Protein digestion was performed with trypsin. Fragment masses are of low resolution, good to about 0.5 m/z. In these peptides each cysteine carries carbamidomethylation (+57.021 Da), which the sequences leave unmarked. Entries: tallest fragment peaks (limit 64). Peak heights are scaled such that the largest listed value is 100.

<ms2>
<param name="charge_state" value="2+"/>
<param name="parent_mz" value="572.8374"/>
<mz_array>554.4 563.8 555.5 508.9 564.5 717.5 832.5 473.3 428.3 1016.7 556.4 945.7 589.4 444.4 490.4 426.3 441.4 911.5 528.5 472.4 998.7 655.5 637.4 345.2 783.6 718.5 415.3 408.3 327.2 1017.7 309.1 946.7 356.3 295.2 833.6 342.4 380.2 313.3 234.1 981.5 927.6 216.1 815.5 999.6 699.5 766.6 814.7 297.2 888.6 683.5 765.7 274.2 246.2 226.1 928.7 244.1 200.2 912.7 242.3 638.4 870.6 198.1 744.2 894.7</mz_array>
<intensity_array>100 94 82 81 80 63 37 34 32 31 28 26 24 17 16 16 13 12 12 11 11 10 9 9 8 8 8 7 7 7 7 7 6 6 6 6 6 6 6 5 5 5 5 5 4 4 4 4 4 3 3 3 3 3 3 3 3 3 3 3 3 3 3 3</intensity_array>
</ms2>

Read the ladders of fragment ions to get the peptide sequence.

The precursor's neutral mass is 1143.660 Da, given m/z 572.8374 and charge 2+.

y ions read from the C-terminal end; the starting point is water plus a proton (19.018):
y2 234.1: +215.1 = maybe K/Q + S, or N + T; order not shown
y4 490.4: +256.3 = a gap consistent with K/Q + K/Q
y5 589.4: +99.0 = V
y6 717.5: +128.1 = K/Q
y7 832.5: +115.0 = D
y8 945.7: +113.2 = L/I
y9 1016.7: +71.0 = A
Delta (MH+ - last y): 128.0 = K/Q

b series read N-terminus first; origin at a proton (1.007):
b2 200.2: +199.2 = maybe A + K/Q; order not shown
b3 313.3: +113.1 = L/I
b4 428.3: +115.0 = D
b6 655.5: +227.2 = maybe A + R, or K/Q + V, or L/I + N; order not shown
b7 783.6: +128.1 = K/Q
b8 911.5: +127.9 = K/Q
b9 998.7: +87.2 = S
The gap from the last b ion to the whole peptide (MH+, less water) is 128.0, which corresponds to K/Q

The matched sequence, KAIDKVQQSK, has a theoretical mass of 1143.661 Da. Note that the steps do not separate L from I or K from Q.

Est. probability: 0.99
Fragment annotation: b2 200.2; y2-H2O 216.1; y2 234.1; b3 313.3; y3-NH3 345.2; b4 428.3; y4-H2O 472.4; y8²⁺ or y4-NH3 473.3; y4 490.4; y9²⁺ 508.9; a5 528.5; p-H2O²⁺ 563.8; y5 589.4; b6-H2O 637.4; b6 655.5; y6-H2O 699.5; y6 717.5; y6 M+1 718.5; b7-NH3 766.6; b7 783.6; y7-NH3 815.5; y7 832.5; y7 M+1 833.6; b8 911.5; b8 M+1 912.7; y8-H2O 927.6; y8 945.7; y8 M+1 946.7; b9 998.7; y9 1016.7; y9 M+1 1017.7